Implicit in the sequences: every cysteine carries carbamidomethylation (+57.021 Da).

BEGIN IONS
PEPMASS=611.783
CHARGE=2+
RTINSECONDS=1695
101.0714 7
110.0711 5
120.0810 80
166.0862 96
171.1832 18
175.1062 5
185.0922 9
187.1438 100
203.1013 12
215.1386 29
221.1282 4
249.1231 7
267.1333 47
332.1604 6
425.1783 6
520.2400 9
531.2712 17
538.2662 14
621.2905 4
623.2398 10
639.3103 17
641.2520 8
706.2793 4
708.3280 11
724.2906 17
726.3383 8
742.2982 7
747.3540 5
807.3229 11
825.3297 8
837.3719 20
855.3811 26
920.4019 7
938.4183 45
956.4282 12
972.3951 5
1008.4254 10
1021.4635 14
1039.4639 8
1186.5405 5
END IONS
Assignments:
mz,ion
110.0711,immonium H
120.0810,immonium F
166.0862,y1
175.1062,TT-CO internal
185.0922,TT-H2O internal
187.1438,a2
203.1013,TT internal
215.1386,b2
249.1231,y2-H2O
267.1333,y2
425.1783,ADHT internal
520.2400,b10-H2O(2+)
538.2662,b5
621.2905,b6-H2O
639.3103,b6
708.3280,b7-H2O
726.3383,b7
837.3719,b8-H2O
855.3811,b8
938.4183,b9-H2O
956.4282,b9
1008.4254,y9
1039.4639,b10-H2O
Top hit: TLADHTSETTF
Probability correct: 99%
Modified residues: none; Calculated mass: 1221.5513 Da; Explained intensity: 79%; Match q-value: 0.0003; Protein: Proteinase inhibitor I78 (SMACR_03762, A0A8S8ZMD2); Position in protein: 29-39; Organism: Sordaria macrospora; Peptide ends: one end was not made by the enzyme; Order not shown by the fragments: T1-L2, A3-H5

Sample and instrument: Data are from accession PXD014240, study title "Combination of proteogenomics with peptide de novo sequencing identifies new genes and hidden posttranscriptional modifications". Sample from Sordaria macrospora. Digestion of the proteins employed trypsin.